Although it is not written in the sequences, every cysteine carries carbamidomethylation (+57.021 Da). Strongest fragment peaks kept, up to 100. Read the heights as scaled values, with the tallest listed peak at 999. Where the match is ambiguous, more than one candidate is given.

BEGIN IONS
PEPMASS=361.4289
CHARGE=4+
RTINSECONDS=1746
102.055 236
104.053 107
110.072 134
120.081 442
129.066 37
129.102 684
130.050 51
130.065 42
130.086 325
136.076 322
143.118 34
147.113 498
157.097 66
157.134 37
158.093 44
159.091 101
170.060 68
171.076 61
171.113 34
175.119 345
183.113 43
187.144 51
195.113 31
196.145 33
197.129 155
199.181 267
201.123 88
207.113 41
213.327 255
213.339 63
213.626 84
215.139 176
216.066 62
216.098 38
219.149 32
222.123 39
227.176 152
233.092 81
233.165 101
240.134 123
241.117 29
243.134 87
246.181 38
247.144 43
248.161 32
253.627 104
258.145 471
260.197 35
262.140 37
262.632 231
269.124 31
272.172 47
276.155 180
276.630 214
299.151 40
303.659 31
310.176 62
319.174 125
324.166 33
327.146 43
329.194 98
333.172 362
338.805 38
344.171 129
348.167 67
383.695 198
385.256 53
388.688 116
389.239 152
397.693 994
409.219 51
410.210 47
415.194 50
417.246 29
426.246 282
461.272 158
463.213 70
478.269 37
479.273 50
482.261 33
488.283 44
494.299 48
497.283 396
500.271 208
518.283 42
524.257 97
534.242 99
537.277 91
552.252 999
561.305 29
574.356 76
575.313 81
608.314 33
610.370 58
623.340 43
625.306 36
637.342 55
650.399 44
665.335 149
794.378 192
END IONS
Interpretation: EREHLEMELEK [99%]
Modifications: none | Chemical formula: C60H99N17O22S | Precursor mass error: -0.4 ppm | Cleavages seen: 8 of 10 | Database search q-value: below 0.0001 | Source protein: Kinectin (KTN1, Q86UP2)
Labelled peaks: y1+ +K at 147.113 | y2+ +E at 276.155 | y3+ +L at 389.239 | y4+ +E at 518.283 | b3+ +ERE at 415.194 | b4+ +H at 552.252 | b4++ at 276.630 | b5+ +L at 665.335 | b5++ at 333.172 | b6+ +E at 794.378 | b6++ at 397.693 | b7++ +M at 463.213 | y1-H2O+ at 129.102 | y1-NH3+ at 130.086 | y2-H2O+ at 258.145 | y4-H2O+ at 500.271 | b2-NH3+ at 269.124 | b4-H2O+ at 534.242 | b5-H2O++ at 324.166 | b6-H2O++ at 388.688 | a1+ at 102.055 | a4+ at 524.257 | a5+ at 637.342 | int LE-CO at 215.139 | int LE at 243.134 | immonium M at 104.053 | immonium H at 110.072

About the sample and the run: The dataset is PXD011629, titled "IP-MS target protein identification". Conditions of this sample: material: SDS-PAGE gel band of immunoprecipitate; treatment: immunoprecipitation with monoclonal antibody; extract: antibody pull-down, in-gel digest. Cleaved with trypsin. Fragment ions were generated by HCD.